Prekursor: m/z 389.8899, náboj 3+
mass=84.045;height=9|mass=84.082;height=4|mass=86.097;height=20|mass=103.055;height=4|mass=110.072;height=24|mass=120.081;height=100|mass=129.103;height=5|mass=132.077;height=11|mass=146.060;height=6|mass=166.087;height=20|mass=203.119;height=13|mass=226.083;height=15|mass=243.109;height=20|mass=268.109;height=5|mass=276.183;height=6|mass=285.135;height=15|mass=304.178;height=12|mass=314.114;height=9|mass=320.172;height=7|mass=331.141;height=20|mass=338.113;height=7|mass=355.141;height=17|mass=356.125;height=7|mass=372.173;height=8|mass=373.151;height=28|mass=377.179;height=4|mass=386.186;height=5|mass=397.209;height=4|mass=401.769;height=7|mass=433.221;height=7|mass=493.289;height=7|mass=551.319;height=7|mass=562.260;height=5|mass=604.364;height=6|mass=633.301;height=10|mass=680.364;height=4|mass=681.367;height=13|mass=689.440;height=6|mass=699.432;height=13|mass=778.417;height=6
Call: RYVGKILDGF, probability 0.90
Molecular formula: C55H86N14O14
Error: +2.6 ppm
Explained intensity: 34%
Cleavages seen: 3 of 9
Species: Homo sapiens
Observed mass: 1166.648 Da
Residues the ladder does not order: R1-Y2, V3-K5, I6-G9
Ions assigned:
mass=84.045;height=9 ?|mass=84.082;height=4 immonium K-NH3|mass=86.097;height=20 immonium L/I|mass=103.055;height=4 ?|mass=110.072;height=24 ?|mass=120.081;height=100 immonium F|mass=129.103;height=5 ?|mass=132.077;height=11 ?|mass=146.060;height=6 ?|mass=166.087;height=20 y1|mass=203.119;height=13 ?|mass=226.083;height=15 ?|mass=243.109;height=20 ?|mass=268.109;height=5 ?|mass=276.183;height=6 ?|mass=285.135;height=15 ?|mass=304.178;height=12 ?|mass=314.114;height=9 ?|mass=320.172;height=7 b2|mass=331.141;height=20 ?|mass=338.113;height=7 ?|mass=355.141;height=17 ?|mass=356.125;height=7 ?|mass=372.173;height=8 ?|mass=373.151;height=28 ?|mass=377.179;height=4 ?|mass=386.186;height=5 ?|mass=397.209;height=4 ?|mass=401.769;height=7 ?|mass=433.221;height=7 ?|mass=493.289;height=7 ?|mass=551.319;height=7 ?|mass=562.260;height=5 ?|mass=604.364;height=6 b5|mass=633.301;height=10 ?|mass=680.364;height=4 ?|mass=681.367;height=13 ?|mass=689.440;height=6 ?|mass=699.432;height=13 b6-H2O|mass=778.417;height=6 ?

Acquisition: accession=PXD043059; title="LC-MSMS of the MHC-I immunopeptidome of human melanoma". Sample source (organism): Homo sapiens. Conditions of this sample: extract: MHC class I immunoprecipitated peptides. No digest: the peptides were measured without adding a protease. Measured on orbitrap.